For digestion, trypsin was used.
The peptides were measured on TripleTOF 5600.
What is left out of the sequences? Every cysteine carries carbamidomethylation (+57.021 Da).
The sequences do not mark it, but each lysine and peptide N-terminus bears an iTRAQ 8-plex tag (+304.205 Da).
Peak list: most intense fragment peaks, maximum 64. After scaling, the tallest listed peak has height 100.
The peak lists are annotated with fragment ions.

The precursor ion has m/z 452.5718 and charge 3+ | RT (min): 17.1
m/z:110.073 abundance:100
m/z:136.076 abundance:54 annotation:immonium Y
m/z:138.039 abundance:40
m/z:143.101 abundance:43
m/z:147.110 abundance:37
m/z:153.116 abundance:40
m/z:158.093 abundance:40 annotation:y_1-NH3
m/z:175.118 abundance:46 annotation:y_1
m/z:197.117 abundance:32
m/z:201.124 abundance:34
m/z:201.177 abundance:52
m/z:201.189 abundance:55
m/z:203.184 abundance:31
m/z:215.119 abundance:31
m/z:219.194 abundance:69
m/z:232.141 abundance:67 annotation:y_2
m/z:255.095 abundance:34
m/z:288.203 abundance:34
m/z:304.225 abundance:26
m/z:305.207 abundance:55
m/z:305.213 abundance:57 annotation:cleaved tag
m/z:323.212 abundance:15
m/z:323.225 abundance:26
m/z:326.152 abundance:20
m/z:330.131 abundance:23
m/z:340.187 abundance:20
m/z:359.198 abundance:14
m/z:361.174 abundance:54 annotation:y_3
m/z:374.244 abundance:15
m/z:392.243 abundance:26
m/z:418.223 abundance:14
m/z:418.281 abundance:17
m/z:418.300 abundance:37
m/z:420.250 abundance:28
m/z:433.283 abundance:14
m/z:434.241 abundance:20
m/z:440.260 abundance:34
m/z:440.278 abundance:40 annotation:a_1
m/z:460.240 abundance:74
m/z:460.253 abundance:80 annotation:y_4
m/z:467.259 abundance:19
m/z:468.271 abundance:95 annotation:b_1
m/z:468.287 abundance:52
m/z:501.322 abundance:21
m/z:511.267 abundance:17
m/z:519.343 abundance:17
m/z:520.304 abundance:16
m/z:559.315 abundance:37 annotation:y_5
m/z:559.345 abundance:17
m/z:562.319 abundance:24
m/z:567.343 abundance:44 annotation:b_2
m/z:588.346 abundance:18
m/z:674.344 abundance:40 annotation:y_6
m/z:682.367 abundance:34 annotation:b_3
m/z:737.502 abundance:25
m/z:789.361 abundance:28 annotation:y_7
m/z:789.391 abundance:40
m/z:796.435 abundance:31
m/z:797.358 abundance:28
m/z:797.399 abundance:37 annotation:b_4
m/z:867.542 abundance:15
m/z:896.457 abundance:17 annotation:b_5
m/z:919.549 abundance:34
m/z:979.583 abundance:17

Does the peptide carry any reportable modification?
No modification to report.

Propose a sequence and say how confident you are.
1. YVDDVVEGR - 99%

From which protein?
Eukaryotic translation initiation factor 3 subunit F (Ahy_A10g049714, A0A444X2Q0), residues 216 to 224.